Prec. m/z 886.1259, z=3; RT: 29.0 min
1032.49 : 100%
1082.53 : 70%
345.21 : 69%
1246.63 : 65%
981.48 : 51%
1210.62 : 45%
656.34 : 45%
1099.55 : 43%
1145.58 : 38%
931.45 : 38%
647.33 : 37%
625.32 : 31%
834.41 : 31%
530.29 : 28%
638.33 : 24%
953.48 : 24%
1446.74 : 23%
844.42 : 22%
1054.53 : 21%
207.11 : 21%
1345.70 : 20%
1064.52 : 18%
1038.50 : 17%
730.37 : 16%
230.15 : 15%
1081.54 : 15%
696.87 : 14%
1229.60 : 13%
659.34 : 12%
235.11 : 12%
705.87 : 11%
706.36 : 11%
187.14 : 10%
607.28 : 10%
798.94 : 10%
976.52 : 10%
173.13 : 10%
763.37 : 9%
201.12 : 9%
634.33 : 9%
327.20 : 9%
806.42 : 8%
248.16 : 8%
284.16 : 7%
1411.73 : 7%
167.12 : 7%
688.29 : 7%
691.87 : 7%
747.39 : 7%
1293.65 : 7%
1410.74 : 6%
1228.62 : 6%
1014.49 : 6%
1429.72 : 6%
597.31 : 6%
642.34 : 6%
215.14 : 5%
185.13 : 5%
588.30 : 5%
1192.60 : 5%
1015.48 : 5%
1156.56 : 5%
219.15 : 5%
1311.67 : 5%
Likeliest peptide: YATDRVGAFTKTVTITSNAEGQPTK
Estimated confidence: near certain
Calculated mass: 2655.3504 Da
Bond coverage: 18 of 24
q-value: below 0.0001
Protein's organism: Flavobacterium johnsoniae
Measured neutral mass: 2655.356 Da
Order not shown by the fragments: Y1-A2, T3-R5, V6-G7, G21-Q22, T24-K25
Annotated peaks:
1032.49 : 100% <y10>
1082.53 : 70% <b10>
345.21 : 69% <y3>
1246.63 : 65% <y12>
981.48 : 51% <b9>
1210.62 : 45% <b11>
656.34 : 45% <b12(2+)>
1099.55 : 43% <?>
1145.58 : 38% <y11>
931.45 : 38% <y9>
647.33 : 37% <b12-18(2+)>
625.32 : 31% <?>
834.41 : 31% <b8>
530.29 : 28% <y5>
638.33 : 24% <?>
953.48 : 24% <a9>
1446.74 : 23% <y14>
844.42 : 22% <y8>
1054.53 : 21% <a10>
207.11 : 21% <a2>
1345.70 : 20% <y13>
1064.52 : 18% <b10-18>
1038.50 : 17% <?>
730.37 : 16% <y7>
230.15 : 15% <y2-18>
1081.54 : 15% <?>
696.87 : 14% <b13-18(2+)>
1229.60 : 13% <y12-17>
659.34 : 12% <y6>
235.11 : 12% <b2>
705.87 : 11% <b13(2+)>
706.36 : 11% <?>
187.14 : 10% <internal TI-28>
607.28 : 10% <b5>
798.94 : 10% <?>
976.52 : 10% <?>
173.13 : 10% <internal TV-28>
763.37 : 9% <b7>
201.12 : 9% <internal TV>
634.33 : 9% <?>
327.20 : 9% <y3-18>
806.42 : 8% <a8>
248.16 : 8% <y2>
284.16 : 7% <?>
1411.73 : 7% <b13 isotope>
167.12 : 7% <?>
688.29 : 7% <?>
691.87 : 7% <?>
747.39 : 7% <b14-18(2+)>
1293.65 : 7% <b12-18>
1410.74 : 6% <b13>
1228.62 : 6% <y12-18>
1014.49 : 6% <y10-18>
1429.72 : 6% <y14-17>
597.31 : 6% <?>
642.34 : 6% <?>
215.14 : 5% <internal TI>
185.13 : 5% <?>
588.30 : 5% <?>
1192.60 : 5% <b11-18>
1015.48 : 5% <y10-17>
1156.56 : 5% <?>
219.15 : 5% <?>
1311.67 : 5% <b12>

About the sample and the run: Sample source (organism): Flavobacterium johnsoniae UW101. The study characterises the O-glycoproteome of the gliding Bacteroidota bacterium Flavobacterium johnsoniae, identifying glycosylation sites and the major glycan structure. Cells were fractionated into membrane (cell envelope), soluble and culture fluid fractions. Each fraction was separated by SDS-PAGE into 12 bands and analysed. The sample: strain: UW101; extract: SDS-PAGE gel bands, trypsin digest. For digestion, trypsin was used. Instrument of acquisition: Orbitrap Fusion Lumos.